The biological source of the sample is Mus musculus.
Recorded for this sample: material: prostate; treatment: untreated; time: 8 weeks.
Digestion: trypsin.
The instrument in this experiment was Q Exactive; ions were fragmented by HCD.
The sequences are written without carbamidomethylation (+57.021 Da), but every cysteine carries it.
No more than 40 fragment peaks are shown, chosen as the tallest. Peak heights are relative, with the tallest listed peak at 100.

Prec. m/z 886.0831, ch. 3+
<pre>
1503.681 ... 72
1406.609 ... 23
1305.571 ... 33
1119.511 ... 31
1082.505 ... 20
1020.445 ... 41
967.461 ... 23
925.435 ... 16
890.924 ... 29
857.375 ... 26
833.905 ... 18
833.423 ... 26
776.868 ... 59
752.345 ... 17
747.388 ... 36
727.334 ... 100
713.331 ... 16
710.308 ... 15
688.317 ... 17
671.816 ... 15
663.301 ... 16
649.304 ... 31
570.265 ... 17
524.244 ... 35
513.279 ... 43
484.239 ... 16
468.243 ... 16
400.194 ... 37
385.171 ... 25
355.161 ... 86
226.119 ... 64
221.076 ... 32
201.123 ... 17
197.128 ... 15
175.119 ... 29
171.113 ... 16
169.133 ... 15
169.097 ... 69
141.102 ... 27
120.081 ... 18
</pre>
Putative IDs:
- RQDLPHGYDGWQVLDSTPQEISD - 0.99
Modified residues: none | Formula: C115H170N32O41 | Calculated monoisotopic mass: 2655.2201 Da | Mass error: +2.8 ppm | Explained intensity: 47% | Cleavages seen: 13 of 22 | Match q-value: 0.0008 | Protein: Protein-glutamine gamma-glutamyltransferase 4 (Tgm4, Q8BZH1) | Location: 323-345 | Organism: Mus musculus | Measured neutral mass: 2655.227 Da | Order not fixed by the main ion series: R1-D3, P5-H6, G7-Y8, S16-T17, P18-I21, S22-D23
Fragment ions: 727.334: b12++, 355.161: int. PQE, 776.868: b13++, 513.279: b4, 400.194: b3, 747.388: b6, 221.076: y2, 890.924: b15++, 833.423: b14++, 967.461: b8, 1082.505: b9, 688.317: y6, 570.265: b10++, 484.239: b8++, 925.435: b16-H2O++, 468.243: int. PQEI, 663.301: b11++